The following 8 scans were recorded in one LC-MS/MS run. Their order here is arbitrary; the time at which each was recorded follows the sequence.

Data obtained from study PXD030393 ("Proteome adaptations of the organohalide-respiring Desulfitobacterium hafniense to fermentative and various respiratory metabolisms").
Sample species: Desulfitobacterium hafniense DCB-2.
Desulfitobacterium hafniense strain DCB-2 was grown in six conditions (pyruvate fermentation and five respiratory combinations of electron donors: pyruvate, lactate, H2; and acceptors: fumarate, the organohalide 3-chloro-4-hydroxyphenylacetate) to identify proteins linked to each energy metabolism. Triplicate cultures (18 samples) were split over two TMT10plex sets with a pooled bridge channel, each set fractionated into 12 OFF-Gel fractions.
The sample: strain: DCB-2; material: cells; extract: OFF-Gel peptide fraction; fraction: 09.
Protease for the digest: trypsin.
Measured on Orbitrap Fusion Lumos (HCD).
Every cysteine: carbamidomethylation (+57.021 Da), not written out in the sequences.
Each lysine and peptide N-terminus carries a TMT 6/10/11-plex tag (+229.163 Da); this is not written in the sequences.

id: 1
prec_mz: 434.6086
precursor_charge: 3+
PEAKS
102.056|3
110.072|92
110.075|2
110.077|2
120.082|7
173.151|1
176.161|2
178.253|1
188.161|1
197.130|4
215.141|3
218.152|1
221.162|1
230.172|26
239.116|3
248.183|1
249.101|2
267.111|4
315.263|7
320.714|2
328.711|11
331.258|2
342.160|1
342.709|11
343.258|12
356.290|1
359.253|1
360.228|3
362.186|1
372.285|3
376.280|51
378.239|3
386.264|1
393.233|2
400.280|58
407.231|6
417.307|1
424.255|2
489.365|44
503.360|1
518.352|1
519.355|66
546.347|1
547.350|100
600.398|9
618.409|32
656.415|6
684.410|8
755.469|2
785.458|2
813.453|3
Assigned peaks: y1 +K = 376.280, y2 +I = 489.365, y3 +E = 618.409, y4 +H = 755.469, y4(2+) = 378.239, b1 +L = 343.258, b2 +G = 400.280, b3 +F = 547.350, b4 +H = 684.410, b4(2+) = 342.709, b5 +E = 813.453, b5(2+) = 407.231, y1-NH3 = 359.253, y3-H2O = 600.398, a1 = 315.263, a2 = 372.285, a3 = 519.355, a4 = 656.415, a5 = 785.458, int. HE-CO = 239.116, int. HE-H2O = 249.101, int. HE = 267.111, int. GFH = 342.160, immonium E = 102.056, immonium H = 110.072, immonium F = 120.082, intact tag = 230.172
Candidate: LGFHEIK, very high
Eluted at 75.8 min

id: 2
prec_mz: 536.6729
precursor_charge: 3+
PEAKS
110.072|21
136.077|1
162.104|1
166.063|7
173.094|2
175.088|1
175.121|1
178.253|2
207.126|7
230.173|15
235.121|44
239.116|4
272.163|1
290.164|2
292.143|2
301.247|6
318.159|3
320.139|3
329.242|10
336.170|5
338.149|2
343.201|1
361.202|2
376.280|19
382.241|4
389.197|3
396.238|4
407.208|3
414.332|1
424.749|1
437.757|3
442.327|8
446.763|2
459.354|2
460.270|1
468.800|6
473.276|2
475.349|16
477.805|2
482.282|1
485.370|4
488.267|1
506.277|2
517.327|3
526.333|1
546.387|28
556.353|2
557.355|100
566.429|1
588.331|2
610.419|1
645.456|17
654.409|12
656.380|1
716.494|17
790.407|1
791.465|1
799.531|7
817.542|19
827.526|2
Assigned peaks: y1 +K = 376.280, y2 +V = 475.349, y3 +A = 546.387, y4 +V = 645.456, y5 +A = 716.494, y6 +T = 817.542, y7(2+) +H = 477.805, y8(2+) +P = 526.333, b1 +V = 329.242, b2 +L = 442.327, b3 +D = 557.355, b4 +P = 654.409, b5 +H = 791.465, b5(2+) = 396.238, b6(2+) +T = 446.763, b7(2+) +A = 482.282, y6-H2O = 799.531, y7-H2O(2+) = 468.800, y8-H2O(2+) = 517.327, b6-H2O(2+) = 437.757, b7-H2O(2+) = 473.276, a1 = 301.247, a2 = 414.332, int. TA = 173.094, int. PH-CO = 207.126, int. PH = 235.121, int. HT = 239.116, int. TAV = 272.163, int. PHT-H2O = 318.159, int. PHT = 336.170, int. TAVA = 343.201, int. PHTA = 407.208, int. PHTAV = 506.277, immonium H = 110.072, intact tag = 230.173
Candidate: VLDPHTAVAVK, very high
Eluted at 78.1 min

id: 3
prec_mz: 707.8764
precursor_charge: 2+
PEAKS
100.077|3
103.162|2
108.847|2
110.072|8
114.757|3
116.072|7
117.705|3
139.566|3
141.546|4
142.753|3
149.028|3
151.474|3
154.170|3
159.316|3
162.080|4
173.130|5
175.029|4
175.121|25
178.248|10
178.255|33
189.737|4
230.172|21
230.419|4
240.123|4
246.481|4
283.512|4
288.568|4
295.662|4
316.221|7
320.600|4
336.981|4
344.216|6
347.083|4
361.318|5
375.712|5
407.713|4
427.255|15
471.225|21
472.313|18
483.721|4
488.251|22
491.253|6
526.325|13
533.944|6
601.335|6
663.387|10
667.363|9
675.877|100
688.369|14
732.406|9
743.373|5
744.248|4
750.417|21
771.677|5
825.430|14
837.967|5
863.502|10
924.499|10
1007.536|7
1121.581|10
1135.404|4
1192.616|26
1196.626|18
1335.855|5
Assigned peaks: y1 +R = 175.121, y4 +PSE = 488.251, y5 +I = 601.335, y6 +S = 688.369, y7 +H = 825.430, y8 +V = 924.499, b1 +N = 344.216, b2 +M[Oxidation] = 491.253, b5(2+) +VHS = 407.713, y4-NH3 = 471.225, b2-CH4SO = 427.255, b3-CH4SO = 526.325, b4-CH4SO = 663.387, b5-CH4SO = 750.417, b6-CH4SO = 863.502, b7-NH3 = 1007.536, a1 = 316.221, precursor-CH4SO(2+) = 675.877, immonium H = 110.072, intact tag = 230.172
Candidate: NM[Oxidation]VHSIPSER, very high
Eluted at 47.6 min

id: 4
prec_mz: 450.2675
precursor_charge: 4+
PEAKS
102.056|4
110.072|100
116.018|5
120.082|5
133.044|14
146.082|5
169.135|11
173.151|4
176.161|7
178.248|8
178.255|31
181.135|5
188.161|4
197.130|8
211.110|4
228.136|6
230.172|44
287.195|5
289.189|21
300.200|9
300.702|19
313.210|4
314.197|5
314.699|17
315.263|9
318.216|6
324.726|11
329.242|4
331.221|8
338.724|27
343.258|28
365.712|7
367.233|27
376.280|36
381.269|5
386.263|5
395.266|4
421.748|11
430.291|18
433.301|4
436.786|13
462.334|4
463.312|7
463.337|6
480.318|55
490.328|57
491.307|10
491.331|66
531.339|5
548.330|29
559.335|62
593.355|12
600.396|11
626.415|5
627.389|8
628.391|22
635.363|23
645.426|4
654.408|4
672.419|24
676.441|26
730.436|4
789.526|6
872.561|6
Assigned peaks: y1 +K = 376.280, y2 +D = 491.307, y3 +G = 548.330, y4 +S = 635.363, b1 +H = 367.233, b2 +L = 480.318, b3(2+) +P = 289.189, b4 +V = 676.441, b4(2+) = 338.724, b5 +I = 789.526, b5(2+) = 395.266, y5-H2O = 730.436, b5-H2O(2+) = 386.263, b6-H2O = 872.561, b6-H2O(2+) = 436.786, immonium H = 110.072, immonium C(cam) = 133.044, intact tag = 230.172
Candidate: HLPVITCLSGDK, very high
Eluted at 86.9 min

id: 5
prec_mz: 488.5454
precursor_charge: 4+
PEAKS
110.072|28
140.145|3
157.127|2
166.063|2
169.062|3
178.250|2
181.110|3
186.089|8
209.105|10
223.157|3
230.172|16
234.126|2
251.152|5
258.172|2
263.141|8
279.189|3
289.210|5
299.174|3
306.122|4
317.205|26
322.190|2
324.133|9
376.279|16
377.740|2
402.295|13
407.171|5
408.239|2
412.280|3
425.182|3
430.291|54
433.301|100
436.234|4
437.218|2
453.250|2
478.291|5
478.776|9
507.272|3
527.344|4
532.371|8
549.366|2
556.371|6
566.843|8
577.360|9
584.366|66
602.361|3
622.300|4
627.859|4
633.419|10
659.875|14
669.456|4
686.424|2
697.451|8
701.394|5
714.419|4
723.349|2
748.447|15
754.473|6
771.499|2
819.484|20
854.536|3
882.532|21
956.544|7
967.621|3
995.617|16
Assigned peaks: y1 +K = 376.279, y2 +G = 433.301, y3 +V = 532.371, y4 +T = 633.419, y5 +D = 748.447, y6 +A = 819.484, y7 +H = 956.544, y7(2+) = 478.776, y10(2+) +GQI = 627.859, b1 +S = 317.205, b2 +L = 430.291, b3 +P = 527.344, b4 +G = 584.366, b5 +L = 697.451, b6 +G = 754.473, b7 +Q = 882.532, b8 +I = 995.617, b9(2+) +H = 566.843, b10(2+) +A = 602.361, b11(2+) +D = 659.875, y3-NH3(2+) = 258.172, b2-H2O = 412.280, b12-H2O(2+) = 701.394, a1 = 289.210, a2 = 402.295, a4 = 556.371, a5 = 669.456, a7 = 854.536, a8 = 967.621, int. HA-CO = 181.110, int. GQ = 186.089, int. HA = 209.105, int. IH-CO = 223.157, int. IH = 251.152, int. LGQ = 299.174, int. IHA = 322.190, int. HAD = 324.133, int. HADT = 425.182, int. GQIH = 436.234, int. IHAD = 437.218, int. PGLGQ = 453.250, immonium H = 110.072, intact tag = 230.172
Candidate: SLPGLGQIHADTVGK, very high
Eluted at 86.5 min

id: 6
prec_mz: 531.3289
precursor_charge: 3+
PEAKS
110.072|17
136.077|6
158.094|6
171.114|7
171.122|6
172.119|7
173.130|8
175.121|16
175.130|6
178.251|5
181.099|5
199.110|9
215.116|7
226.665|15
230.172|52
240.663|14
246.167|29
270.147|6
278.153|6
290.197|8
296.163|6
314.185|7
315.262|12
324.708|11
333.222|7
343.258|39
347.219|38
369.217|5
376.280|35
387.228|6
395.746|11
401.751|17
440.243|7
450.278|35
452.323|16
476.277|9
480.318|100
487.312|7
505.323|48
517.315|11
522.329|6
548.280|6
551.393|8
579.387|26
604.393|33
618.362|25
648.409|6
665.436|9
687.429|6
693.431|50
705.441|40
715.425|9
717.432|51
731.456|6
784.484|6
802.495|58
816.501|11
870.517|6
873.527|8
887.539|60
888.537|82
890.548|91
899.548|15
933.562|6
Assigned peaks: y1 +K = 376.280, y2 +E = 505.323, y3 +V = 604.393, y4 +T = 705.441, y5 +P = 802.495, y5(2+) = 401.751, y6 +P = 899.548, y6(2+) = 450.278, b1 +L = 343.258, b2 +H = 480.318, b2(2+) = 240.663, b3 +V = 579.387, b3(2+) = 290.197, b4 +N = 693.431, b4(2+) = 347.219, b5(2+) +P = 395.746, b6 +P = 887.539, y2-H2O = 487.312, y4-H2O = 687.429, y5-H2O = 784.484, b6-NH3 = 870.517, a1 = 315.262, a2 = 452.323, a3 = 551.393, a4 = 665.436, int. PT-CO = 171.114, int. PT-H2O = 181.099, int. PT = 199.110, int. PPT-H2O = 278.153, int. PPT = 296.163, immonium H = 110.072, intact tag = 230.172
Candidate: LHVNPPTVEK, very high
Eluted at 74.0 min

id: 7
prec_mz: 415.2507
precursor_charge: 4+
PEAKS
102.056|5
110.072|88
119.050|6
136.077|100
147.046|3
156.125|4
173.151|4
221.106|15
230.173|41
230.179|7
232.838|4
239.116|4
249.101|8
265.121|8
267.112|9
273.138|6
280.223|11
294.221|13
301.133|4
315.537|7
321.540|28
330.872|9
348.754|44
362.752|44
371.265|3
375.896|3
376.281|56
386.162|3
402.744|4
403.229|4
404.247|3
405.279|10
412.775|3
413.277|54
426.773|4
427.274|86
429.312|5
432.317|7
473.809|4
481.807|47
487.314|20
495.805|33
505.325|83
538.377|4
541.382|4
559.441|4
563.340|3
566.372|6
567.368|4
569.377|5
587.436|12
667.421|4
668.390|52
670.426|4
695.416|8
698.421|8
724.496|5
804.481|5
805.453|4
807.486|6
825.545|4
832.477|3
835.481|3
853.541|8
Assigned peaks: y1 +K = 376.281, y2 +E = 505.325, y3 +Y = 668.390, y4 +H = 805.453, y4(2+) = 403.229, b1 +K = 587.436, b1(2+) = 294.221, b2 +H = 724.496, b2(2+) = 362.752, b3 +E = 853.541, b3(2+) = 427.274, b4(2+) +H = 495.805, b4(3+) = 330.872, y2-H2O = 487.314, a1 = 559.441, a3 = 825.545, int. HE-CO = 239.116, int. HE-H2O = 249.101, int. HE = 267.112, int. HY-CO = 273.138, int. HY = 301.133, immonium E = 102.056, immonium H = 110.072, immonium Y = 136.077, intact tag = 230.173
Candidate: KHEHYEK, very high
Eluted at 42.1 min

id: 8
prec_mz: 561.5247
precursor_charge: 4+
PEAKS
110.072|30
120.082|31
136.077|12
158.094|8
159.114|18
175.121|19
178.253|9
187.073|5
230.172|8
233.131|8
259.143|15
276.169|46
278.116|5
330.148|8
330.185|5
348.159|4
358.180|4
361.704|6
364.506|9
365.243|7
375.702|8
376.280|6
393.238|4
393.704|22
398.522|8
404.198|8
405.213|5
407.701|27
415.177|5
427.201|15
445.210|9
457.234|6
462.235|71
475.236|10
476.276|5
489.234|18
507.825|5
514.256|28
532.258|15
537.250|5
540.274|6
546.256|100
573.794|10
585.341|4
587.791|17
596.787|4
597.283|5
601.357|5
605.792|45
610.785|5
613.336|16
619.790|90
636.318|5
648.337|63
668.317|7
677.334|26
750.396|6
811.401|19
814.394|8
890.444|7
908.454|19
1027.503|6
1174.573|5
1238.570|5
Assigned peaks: y1 +R = 175.121, y2 +T = 276.169, y3 +E = 405.213, y4 +G = 462.235, y6 +SV = 648.337, y7 +Y = 811.401, y8 +P = 908.454, b1 +Y = 393.238, b2 +M[Oxidation] = 540.274, b3 +H = 677.334, b4 +H = 814.394, b4(2+) = 407.701, b5(2+) +Y = 489.234, b6(2+) +N = 546.256, b6(3+) = 364.506, b7 +F = 1238.570, b7(2+) = 619.790, b8(2+) +P = 668.317, y1-NH3 = 158.094, y2-NH3 = 259.143, y4-NH3 = 445.210, y8-H2O = 890.444, b2-CH4SO = 476.276, b3-CH4SO = 613.336, b4-CH4SO = 750.396, b6-CH4SO = 1027.503, b6-H2O(2+) = 537.250, b7-CH4SO = 1174.573, b7-H2O(2+) = 610.785, a1 = 365.243, int. GE = 187.073, int. YN = 278.116, int. PYS-H2O = 330.148, int. PYS = 348.159, int. PPY = 358.180, int. HYN = 415.177, immonium H = 110.072, immonium F = 120.082, immonium Y = 136.077, intact tag = 230.172
Candidate: YM[Oxidation]HHYNFPPYSVGETR, very high
Eluted at 68.7 min